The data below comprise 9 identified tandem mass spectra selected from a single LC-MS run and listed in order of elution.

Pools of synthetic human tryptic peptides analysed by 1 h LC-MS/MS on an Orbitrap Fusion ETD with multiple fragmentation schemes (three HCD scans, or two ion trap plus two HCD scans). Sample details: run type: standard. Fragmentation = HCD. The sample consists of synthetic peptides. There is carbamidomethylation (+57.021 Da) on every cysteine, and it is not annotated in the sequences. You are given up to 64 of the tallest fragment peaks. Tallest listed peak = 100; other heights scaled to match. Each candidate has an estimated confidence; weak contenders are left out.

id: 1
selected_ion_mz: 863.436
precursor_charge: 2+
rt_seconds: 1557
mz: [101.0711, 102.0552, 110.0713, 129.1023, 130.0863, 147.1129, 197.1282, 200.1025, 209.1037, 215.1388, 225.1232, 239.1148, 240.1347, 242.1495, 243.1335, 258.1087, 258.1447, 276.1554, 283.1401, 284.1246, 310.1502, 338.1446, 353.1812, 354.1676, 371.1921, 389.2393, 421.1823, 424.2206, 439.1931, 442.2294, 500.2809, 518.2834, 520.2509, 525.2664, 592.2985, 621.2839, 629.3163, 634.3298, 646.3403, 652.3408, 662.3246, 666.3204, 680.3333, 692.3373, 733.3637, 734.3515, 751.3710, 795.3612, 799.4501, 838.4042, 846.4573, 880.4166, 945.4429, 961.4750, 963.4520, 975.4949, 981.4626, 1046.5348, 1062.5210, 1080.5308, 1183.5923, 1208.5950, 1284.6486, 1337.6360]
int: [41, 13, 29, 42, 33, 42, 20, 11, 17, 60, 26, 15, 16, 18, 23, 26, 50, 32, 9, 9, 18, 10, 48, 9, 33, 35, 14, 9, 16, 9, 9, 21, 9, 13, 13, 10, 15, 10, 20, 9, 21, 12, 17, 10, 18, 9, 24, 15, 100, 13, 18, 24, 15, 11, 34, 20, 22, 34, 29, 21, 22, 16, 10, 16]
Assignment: ELQATHAETVQELEK
Estimated confidence: 0.99
Identified fragments: 147.1129 (y1), 276.1554 (y2), 389.2393 (y3), 518.2834 (y4), 646.3403 (y5), 846.4573 (y7), 975.4949 (y8), 1046.5348 (y9), 1183.5923 (y10), 592.2985 (y10++), 1284.6486 (y11), 243.1335 (b2), 371.1921 (b3), 442.2294 (b4), 680.3333 (b6), 751.3710 (b7), 880.4166 (b8), 981.4626 (b9), 1080.5308 (b10), 1208.5950 (b11), 1337.6360 (b12), 129.1023 (y1-H2O), 130.0863 (y1-NH3), 258.1447 (y2-H2O), 629.3163 (y5-NH3), 225.1232 (b2-H2O), 353.1812 (b3-H2O), 354.1676 (b3-NH3), 424.2206 (b4-H2O), 525.2664 (b5-H2O), 662.3246 (b6-H2O), 733.3637 (b7-H2O), 734.3515 (b7-NH3), 963.4520 (b9-H2O), 1062.5210 (b10-H2O), 102.0552 (a1), 215.1388 (a2), 652.3408 (a6), 200.1025 (internal-QA), 209.1037 (internal-HA), 239.1148 (internal-TH), 242.1495 (internal-LQ), 258.1087 (internal-QE), 310.1502 (internal-ATH), 338.1446 (internal-HAE), 439.1931 (internal-THAE), 101.0711 (imm(Q)), 110.0713 (imm(H))

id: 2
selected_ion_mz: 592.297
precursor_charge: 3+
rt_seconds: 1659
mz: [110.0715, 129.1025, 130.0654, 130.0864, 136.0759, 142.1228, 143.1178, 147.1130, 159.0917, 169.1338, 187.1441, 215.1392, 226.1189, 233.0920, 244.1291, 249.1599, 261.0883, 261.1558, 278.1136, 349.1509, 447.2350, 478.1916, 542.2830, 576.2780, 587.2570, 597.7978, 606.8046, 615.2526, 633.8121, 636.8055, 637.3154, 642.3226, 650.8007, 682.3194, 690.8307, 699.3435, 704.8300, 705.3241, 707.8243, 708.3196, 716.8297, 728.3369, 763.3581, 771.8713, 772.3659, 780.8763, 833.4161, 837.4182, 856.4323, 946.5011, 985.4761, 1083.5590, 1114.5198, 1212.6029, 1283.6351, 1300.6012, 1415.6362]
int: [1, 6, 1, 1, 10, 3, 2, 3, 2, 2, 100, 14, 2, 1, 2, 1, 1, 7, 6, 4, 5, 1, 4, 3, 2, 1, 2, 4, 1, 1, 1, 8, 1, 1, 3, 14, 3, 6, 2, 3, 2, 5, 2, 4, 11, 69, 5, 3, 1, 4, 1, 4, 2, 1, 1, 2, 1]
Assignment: TIYNAEHLKEEWNK
Estimated confidence: 0.99
Identified fragments: 147.1130 (y1), 261.1558 (y2), 447.2350 (y3), 576.2780 (y4), 705.3241 (y5), 833.4161 (y6), 946.5011 (y7), 1083.5590 (y8), 542.2830 (y8++), 1212.6029 (y9), 606.8046 (y9++), 1283.6351 (y10), 642.3226 (y10++), 699.3435 (y11++), 780.8763 (y12++), 837.4182 (y13++), 215.1392 (b2), 129.1025 (y1-H2O), 130.0864 (y1-NH3), 244.1291 (y2-NH3), 597.7978 (y9-H2O++), 633.8121 (y10-NH3++), 690.8307 (y11-NH3++), 771.8713 (y12-H2O++), 772.3659 (y12-NH3++), 187.1441 (a2), 278.1136 (internal-YN), 349.1509 (internal-YNA), 478.1916 (internal-YNAE), 110.0715 (imm(H)), 136.0759 (imm(Y)), 159.0917 (imm(W))

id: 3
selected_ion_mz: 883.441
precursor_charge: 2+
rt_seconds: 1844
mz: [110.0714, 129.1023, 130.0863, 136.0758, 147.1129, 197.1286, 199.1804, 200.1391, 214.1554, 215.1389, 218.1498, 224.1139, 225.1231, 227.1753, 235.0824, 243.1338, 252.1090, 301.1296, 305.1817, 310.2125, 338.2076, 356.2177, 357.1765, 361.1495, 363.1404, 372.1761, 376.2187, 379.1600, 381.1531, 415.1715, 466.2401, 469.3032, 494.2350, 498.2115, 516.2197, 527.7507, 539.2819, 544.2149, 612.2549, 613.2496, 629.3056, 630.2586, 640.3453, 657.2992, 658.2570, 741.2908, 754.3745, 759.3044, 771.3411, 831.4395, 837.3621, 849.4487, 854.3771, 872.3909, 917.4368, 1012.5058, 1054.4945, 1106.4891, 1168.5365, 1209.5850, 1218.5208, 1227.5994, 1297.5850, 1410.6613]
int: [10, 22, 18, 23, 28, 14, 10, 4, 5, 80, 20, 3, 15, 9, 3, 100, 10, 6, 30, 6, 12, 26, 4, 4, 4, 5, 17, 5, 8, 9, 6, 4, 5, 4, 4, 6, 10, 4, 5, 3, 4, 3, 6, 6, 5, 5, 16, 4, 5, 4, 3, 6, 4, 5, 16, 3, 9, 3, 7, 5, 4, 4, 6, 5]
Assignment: ELILENHYNTYASAK
Estimated confidence: 0.99
Identified fragments: 147.1129 (y1), 218.1498 (y2), 305.1817 (y3), 376.2187 (y4), 539.2819 (y5), 754.3745 (y7), 917.4368 (y8), 1054.4945 (y9), 527.7507 (y9++), 1168.5365 (y10), 1297.5850 (y11), 1410.6613 (y12), 243.1338 (b2), 356.2177 (b3), 469.3032 (b4), 849.4487 (b7), 1012.5058 (b8), 1227.5994 (b10), 129.1023 (y1-H2O), 130.0863 (y1-NH3), 200.1391 (y2-H2O), 225.1231 (b2-H2O), 338.2076 (b3-H2O), 831.4395 (b7-H2O), 1209.5850 (b10-H2O), 215.1389 (a2), 199.1804 (internal-LI-CO), 224.1139 (internal-NH-CO), 227.1753 (internal-LI), 252.1090 (internal-NH), 301.1296 (internal-HY), 357.1765 (internal-LEN), 361.1495 (internal-YNT-H2O), 363.1404 (internal-ENH-H2O), 379.1600 (internal-YNT), 381.1531 (internal-ENH), 415.1715 (internal-NHY), 494.2350 (internal-LENH), 516.2197 (internal-HYNT), 544.2149 (internal-ENHY), 110.0714 (imm(H)), 136.0758 (imm(Y))

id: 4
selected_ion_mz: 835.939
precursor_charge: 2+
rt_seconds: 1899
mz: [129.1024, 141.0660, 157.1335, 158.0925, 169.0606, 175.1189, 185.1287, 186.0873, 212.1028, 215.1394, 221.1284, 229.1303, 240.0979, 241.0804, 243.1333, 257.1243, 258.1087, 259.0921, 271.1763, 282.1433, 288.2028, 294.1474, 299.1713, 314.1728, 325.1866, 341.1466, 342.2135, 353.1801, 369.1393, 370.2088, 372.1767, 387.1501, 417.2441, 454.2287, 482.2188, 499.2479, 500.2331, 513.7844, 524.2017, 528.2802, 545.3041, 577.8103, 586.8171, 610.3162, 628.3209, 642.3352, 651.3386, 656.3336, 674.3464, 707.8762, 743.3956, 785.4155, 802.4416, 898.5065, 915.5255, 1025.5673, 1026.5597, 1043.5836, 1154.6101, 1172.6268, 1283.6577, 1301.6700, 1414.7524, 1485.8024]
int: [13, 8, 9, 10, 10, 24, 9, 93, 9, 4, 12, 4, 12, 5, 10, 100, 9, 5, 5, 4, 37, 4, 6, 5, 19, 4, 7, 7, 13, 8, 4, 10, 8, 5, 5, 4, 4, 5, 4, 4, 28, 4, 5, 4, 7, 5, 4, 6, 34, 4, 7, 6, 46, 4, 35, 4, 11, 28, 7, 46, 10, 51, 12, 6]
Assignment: ANALEEQLKEQELR
Estimated confidence: 0.99
Identified fragments: 175.1189 (y1), 288.2028 (y2), 417.2441 (y3), 545.3041 (y4), 674.3464 (y5), 802.4416 (y6), 915.5255 (y7), 1043.5836 (y8), 1172.6268 (y9), 586.8171 (y9++), 1301.6700 (y10), 651.3386 (y10++), 1414.7524 (y11), 707.8762 (y11++), 1485.8024 (y12), 743.3956 (y12++), 186.0873 (b2), 257.1243 (b3), 370.2088 (b4), 499.2479 (b5), 271.1763 (y2-NH3), 528.2802 (y4-NH3), 656.3336 (y5-H2O), 785.4155 (y6-NH3), 898.5065 (y7-NH3), 1025.5673 (y8-H2O), 1026.5597 (y8-NH3), 513.7844 (y8-NH3++), 1154.6101 (y9-H2O), 577.8103 (y9-H2O++), 1283.6577 (y10-H2O), 642.3352 (y10-H2O++), 169.0606 (b2-NH3), 240.0979 (b3-NH3), 353.1801 (b4-NH3), 158.0925 (a2), 229.1303 (a3), 342.2135 (a4), 157.1335 (internal-AL-CO), 185.1287 (internal-AL), 215.1394 (internal-LE-CO), 241.0804 (internal-EE-H2O), 243.1333 (internal-LE), 258.1087 (internal-EQ), 259.0921 (internal-EE), 299.1713 (internal-NAL), 314.1728 (internal-ALE), 369.1393 (internal-EEQ-H2O), 372.1767 (internal-LEE), 387.1501 (internal-EEQ), 500.2331 (internal-LEEQ)

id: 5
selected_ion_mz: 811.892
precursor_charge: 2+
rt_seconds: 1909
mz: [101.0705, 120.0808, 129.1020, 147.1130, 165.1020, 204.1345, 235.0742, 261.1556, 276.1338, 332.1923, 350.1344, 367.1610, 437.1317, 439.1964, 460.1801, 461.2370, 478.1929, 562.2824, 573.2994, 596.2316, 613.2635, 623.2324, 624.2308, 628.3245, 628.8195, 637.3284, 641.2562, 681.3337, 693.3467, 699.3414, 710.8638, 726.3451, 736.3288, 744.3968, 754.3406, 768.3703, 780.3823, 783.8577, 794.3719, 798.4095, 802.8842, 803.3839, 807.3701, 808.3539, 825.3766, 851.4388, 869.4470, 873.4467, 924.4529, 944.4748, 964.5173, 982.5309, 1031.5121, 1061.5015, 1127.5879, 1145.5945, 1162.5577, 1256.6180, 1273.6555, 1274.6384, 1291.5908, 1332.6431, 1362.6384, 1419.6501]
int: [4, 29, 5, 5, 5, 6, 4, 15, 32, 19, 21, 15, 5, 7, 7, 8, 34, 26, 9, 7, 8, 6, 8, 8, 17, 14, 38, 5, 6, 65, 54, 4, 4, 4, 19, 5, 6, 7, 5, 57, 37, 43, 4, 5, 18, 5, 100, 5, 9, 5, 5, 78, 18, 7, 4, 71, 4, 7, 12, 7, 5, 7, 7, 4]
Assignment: SDFQYLAVHTEAGGK
Estimated confidence: 0.99
Identified fragments: 147.1130 (y1), 204.1345 (y2), 261.1556 (y3), 332.1923 (y4), 461.2370 (y5), 562.2824 (y6), 699.3414 (y7), 798.4095 (y8), 869.4470 (y9), 982.5309 (y10), 1145.5945 (y11), 573.2994 (y11++), 1273.6555 (y12), 637.3284 (y12++), 710.8638 (y13++), 768.3703 (y14++), 350.1344 (b3), 478.1929 (b4), 641.2562 (b5), 754.3406 (b6), 825.3766 (b7), 924.4529 (b8), 1061.5015 (b9), 1162.5577 (b10), 1291.5908 (b11), 1362.6384 (b12), 1419.6501 (b13), 129.1020 (y1-H2O), 681.3337 (y7-H2O), 851.4388 (y9-H2O), 964.5173 (y10-H2O), 1127.5879 (y11-H2O), 1256.6180 (y12-NH3), 628.3245 (y12-H2O++), 628.8195 (y12-NH3++), 460.1801 (b4-H2O), 624.2308 (b5-NH3), 736.3288 (b6-H2O), 807.3701 (b7-H2O), 808.3539 (b7-NH3), 613.2635 (a5), 726.3451 (a6), 802.8842 (precursor-H2O++), 803.3839 (precursor-NH3++), 276.1338 (internal-FQ), 439.1964 (internal-FQY), 101.0705 (imm(Q)), 120.0808 (imm(F))

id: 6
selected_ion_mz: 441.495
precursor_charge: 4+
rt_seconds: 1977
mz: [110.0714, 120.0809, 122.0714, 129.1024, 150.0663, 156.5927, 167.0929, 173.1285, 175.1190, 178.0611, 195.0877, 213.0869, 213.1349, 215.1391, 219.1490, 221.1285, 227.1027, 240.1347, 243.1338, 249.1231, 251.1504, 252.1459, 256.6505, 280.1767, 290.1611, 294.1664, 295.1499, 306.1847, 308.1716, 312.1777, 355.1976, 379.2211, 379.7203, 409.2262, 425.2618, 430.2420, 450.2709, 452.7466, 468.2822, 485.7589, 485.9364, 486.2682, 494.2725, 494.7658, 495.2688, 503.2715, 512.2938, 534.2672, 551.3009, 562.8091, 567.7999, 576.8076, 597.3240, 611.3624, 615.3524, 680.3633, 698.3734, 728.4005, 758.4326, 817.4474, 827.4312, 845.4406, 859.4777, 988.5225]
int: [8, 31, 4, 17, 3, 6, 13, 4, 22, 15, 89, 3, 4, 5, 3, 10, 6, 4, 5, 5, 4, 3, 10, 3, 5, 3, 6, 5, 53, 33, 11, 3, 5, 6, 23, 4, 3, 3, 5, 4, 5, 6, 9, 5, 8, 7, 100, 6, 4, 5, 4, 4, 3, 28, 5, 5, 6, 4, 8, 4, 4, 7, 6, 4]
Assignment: GHIPEKLETFVSLHR
Estimated confidence: 0.99
Identified fragments: 175.1190 (y1), 312.1777 (y2), 156.5927 (y2++), 425.2618 (y3), 213.1349 (y3++), 512.2938 (y4), 256.6505 (y4++), 611.3624 (y5), 306.1847 (y5++), 758.4326 (y6), 379.7203 (y6++), 859.4777 (y7), 430.2420 (y7++), 988.5225 (y8), 494.7658 (y8++), 551.3009 (y9++), 615.3524 (y10++), 728.4005 (y12++), 485.9364 (y12+++), 195.0877 (b2), 308.1716 (b3), 534.2672 (b5), 452.7466 (b8++), 503.2715 (b9++), 576.8076 (b10++), 294.1664 (y2-H2O), 295.1499 (y2-NH3), 495.2688 (y4-NH3), 485.7589 (y8-H2O++), 290.1611 (b3-H2O), 379.2211 (b7-H2O++), 567.7999 (b10-H2O++), 167.0929 (a2), 280.1767 (a3), 215.1391 (internal-LE-CO), 221.1285 (internal-TF-CO), 227.1027 (internal-PE), 243.1338 (internal-LE), 249.1231 (internal-TF), 251.1504 (internal-HI), 355.1976 (internal-PEK), 468.2822 (internal-IPEK), 597.3240 (internal-PEKLE), 698.3734 (internal-PEKLET), 110.0714 (imm(H)), 120.0809 (imm(F)), 486.2682 (y12+++ isotope)

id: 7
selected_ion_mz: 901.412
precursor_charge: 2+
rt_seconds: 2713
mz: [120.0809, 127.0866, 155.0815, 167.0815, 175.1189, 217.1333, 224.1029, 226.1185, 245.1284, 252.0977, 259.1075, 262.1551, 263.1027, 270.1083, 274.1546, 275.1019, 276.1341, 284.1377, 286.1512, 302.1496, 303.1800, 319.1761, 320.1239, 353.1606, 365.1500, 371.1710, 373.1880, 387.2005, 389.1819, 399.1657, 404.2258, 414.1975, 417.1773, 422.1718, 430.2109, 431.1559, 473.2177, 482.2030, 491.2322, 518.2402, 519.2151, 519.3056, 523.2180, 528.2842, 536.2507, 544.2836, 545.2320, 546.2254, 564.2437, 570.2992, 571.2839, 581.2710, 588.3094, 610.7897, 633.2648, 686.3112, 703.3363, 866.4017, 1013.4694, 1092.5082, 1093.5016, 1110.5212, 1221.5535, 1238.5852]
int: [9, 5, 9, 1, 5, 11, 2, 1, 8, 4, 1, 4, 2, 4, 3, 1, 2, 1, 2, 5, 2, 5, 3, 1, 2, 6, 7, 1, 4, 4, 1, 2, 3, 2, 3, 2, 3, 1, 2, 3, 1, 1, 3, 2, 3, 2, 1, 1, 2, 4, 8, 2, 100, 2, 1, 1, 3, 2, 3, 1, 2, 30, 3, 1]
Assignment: FDGPFQPFYDPSTQR
Estimated confidence: 0.99
Identified fragments: 175.1189 (y1), 303.1800 (y2), 404.2258 (y3), 588.3094 (y5), 703.3363 (y6), 866.4017 (y7), 1013.4694 (y8), 1110.5212 (y9), 1238.5852 (y10), 263.1027 (b2), 320.1239 (b3), 417.1773 (b4), 564.2437 (b5), 286.1512 (y2-NH3), 387.2005 (y3-NH3), 570.2992 (y5-H2O), 571.2839 (y5-NH3), 686.3112 (y6-NH3), 1092.5082 (y9-H2O), 1093.5016 (y9-NH3), 1221.5535 (y10-NH3), 610.7897 (y10-H2O++), 399.1657 (b4-H2O), 389.1819 (a4), 536.2507 (a5), 127.0866 (internal-GP-CO), 155.0815 (internal-GP), 217.1333 (internal-PF-CO), 226.1185 (internal-QP), 245.1284 (internal-PF), 270.1083 (internal-DGP), 276.1341 (internal-FQ), 302.1496 (internal-GPF), 373.1880 (internal-PFQ), 414.1975 (internal-PSTQ), 430.2109 (internal-GPFQ), 523.2180 (internal-PFYD), 120.0809 (imm(F))

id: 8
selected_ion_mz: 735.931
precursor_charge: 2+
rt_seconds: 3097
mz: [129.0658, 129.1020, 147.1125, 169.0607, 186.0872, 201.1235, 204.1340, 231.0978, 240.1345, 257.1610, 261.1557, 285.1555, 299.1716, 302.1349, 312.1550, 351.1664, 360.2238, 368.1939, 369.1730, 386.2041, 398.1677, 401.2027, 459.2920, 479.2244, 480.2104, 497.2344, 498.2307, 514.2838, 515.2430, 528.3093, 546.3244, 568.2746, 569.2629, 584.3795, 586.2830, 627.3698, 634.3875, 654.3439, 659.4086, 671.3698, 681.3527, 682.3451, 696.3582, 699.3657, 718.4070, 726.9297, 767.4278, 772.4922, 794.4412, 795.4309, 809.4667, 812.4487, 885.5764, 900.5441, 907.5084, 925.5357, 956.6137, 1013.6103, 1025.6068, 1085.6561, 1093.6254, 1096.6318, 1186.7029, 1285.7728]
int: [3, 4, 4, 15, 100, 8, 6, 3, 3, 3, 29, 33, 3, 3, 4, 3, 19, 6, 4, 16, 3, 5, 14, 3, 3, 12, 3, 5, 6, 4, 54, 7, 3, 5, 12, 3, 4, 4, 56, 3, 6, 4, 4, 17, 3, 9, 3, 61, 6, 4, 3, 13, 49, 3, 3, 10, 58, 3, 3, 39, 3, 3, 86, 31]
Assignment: GQVTEALLLSVVGGK
Estimated confidence: 0.99
Identified fragments: 147.1125 (y1), 204.1340 (y2), 261.1557 (y3), 360.2238 (y4), 459.2920 (y5), 546.3244 (y6), 659.4086 (y7), 772.4922 (y8), 885.5764 (y9), 956.6137 (y10), 1085.6561 (y11), 1186.7029 (y12), 1285.7728 (y13), 186.0872 (b2), 285.1555 (b3), 386.2041 (b4), 515.2430 (b5), 586.2830 (b6), 699.3657 (b7), 812.4487 (b8), 925.5357 (b9), 129.1020 (y1-H2O), 528.3093 (y6-H2O), 634.3875 (y13-H2O++), 169.0607 (b2-NH3), 368.1939 (b4-H2O), 369.1730 (b4-NH3), 497.2344 (b5-H2O), 568.2746 (b6-H2O), 681.3527 (b7-H2O), 682.3451 (b7-NH3), 794.4412 (b8-H2O), 795.4309 (b8-NH3), 1093.6254 (b11-H2O), 257.1610 (a3), 671.3698 (a7), 726.9297 (precursor-H2O++), 201.1235 (internal-VT), 231.0978 (internal-TE), 302.1349 (internal-TEA), 401.2027 (internal-VTEA)

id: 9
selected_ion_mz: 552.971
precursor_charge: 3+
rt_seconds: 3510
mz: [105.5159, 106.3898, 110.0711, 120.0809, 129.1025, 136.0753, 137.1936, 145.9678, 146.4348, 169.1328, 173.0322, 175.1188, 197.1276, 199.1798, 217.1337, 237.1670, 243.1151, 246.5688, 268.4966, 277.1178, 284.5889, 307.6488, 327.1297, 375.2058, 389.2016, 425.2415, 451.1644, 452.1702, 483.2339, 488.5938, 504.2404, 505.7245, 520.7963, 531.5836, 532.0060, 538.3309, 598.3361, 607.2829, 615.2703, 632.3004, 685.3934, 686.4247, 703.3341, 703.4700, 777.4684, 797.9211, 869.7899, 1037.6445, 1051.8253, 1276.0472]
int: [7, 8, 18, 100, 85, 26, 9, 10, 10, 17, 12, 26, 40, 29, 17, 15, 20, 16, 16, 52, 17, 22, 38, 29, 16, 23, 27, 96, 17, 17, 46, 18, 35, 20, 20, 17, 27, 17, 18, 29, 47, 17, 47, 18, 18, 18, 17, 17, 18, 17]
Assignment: GVPVLDLFLAQEAER
Estimated confidence: 0.90
Identified fragments: 175.1188 (y1), 504.2404 (y4), 632.3004 (y5), 703.3341 (y6), 615.2703 (y5-NH3), 307.6488 (y5-H2O++), 129.1025 (a2), 425.2415 (internal-PVLD), 685.3934 (internal-PVLDLF), 120.0809 (imm(F))